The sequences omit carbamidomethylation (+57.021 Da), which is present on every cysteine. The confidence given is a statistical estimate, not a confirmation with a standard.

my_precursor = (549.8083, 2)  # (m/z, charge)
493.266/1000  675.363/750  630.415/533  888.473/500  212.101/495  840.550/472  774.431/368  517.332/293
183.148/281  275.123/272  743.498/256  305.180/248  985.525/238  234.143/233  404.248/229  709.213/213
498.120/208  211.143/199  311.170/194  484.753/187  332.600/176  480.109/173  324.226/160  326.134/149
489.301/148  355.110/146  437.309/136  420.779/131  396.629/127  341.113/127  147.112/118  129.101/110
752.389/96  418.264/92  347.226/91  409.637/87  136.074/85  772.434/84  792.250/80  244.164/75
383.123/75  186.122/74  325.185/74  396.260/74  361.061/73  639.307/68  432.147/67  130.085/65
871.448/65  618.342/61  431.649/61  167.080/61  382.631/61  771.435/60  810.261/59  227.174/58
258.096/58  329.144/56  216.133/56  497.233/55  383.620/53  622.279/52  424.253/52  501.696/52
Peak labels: 129.101 -> y1-H2O, 130.085 -> y1-NH3, 147.112 -> y1, 183.148 -> a2, 211.143 -> b2, 212.101 -> int(PN), 216.133 -> y2-H2O, 234.143 -> y2, 311.170 -> int(PNV), 325.185 -> b3, 329.144 -> int(GEAA), 347.226 -> y3, 396.260 -> a4, 418.264 -> y4, 424.253 -> b4, 484.753 -> y10-NH3++, 489.301 -> y5, 493.266 -> y10++, 497.233 -> int(PNVGE), 618.342 -> y6, 675.363 -> y7, 752.389 -> b8, 774.431 -> y8, 871.448 -> y9-NH3, 888.473 -> y9, 985.525 -> y10
Suggested sequence: IPNVGEAALSK
P(correct): 99%
PTMs: none
Molecular formula: C48H83N13O16
Calculated mass: 1097.6081 Da
Precursor error: -5.5 ppm

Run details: For digestion, trypsin was used. The instrument in this experiment was Orbitrap Fusion Lumos; ions were fragmented by HCD.